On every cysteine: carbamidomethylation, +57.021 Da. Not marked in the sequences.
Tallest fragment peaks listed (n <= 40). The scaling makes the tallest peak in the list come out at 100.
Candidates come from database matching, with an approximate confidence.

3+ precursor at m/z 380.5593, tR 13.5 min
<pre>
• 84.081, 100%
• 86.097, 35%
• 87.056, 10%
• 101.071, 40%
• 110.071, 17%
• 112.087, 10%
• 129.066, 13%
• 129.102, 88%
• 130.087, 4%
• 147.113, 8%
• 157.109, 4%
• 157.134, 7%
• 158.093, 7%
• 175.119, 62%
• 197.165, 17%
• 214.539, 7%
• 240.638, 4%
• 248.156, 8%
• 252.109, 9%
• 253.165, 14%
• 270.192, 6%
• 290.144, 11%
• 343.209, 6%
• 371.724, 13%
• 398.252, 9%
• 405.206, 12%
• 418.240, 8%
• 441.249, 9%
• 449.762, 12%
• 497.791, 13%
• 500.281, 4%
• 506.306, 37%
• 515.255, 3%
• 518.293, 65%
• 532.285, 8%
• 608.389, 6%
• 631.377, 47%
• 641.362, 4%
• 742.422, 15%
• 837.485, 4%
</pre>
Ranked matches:
- GAIRPLNKDR	99%
Mods: none
Elemental formula: C48H86N18O14
Backbone bonds with an ion: 8 of 9
Protein match: 60S ribosomal protein L32 (DPMN_000925, A0A9D4MJ77)
Position in protein: 2-11
Observed mass: 1138.656 Da
Peak assignments: 84.08 = K-NH3 immonium | 86.10 = L/I immonium | 87.06 = N immonium | 101.07 = a(2) | 112.09 = R-NH3 immonium | 129.07 = b(2) | 157.11 = y(1)-H2O | 158.09 = y(1)-NH3 | 175.12 = y(1) | 248.16 = b(5)(2+) | 290.14 = y(2) | 398.25 = b(4) | 418.24 = y(3) | 441.25 = y(7)-NH3(2+) | 449.76 = y(7)(2+) | 497.79 = y(8)-NH3(2+) | 506.31 = y(8)(2+) | 515.26 = y(4)-NH3 | 532.29 = y(4) | 608.39 = b(6) | 742.42 = y(6)

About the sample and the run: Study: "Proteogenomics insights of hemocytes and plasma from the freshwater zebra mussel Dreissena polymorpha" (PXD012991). Species sampled: Dreissena polymorpha. The enzyme used for digestion was trypsin. These spectra were measured on Q Exactive.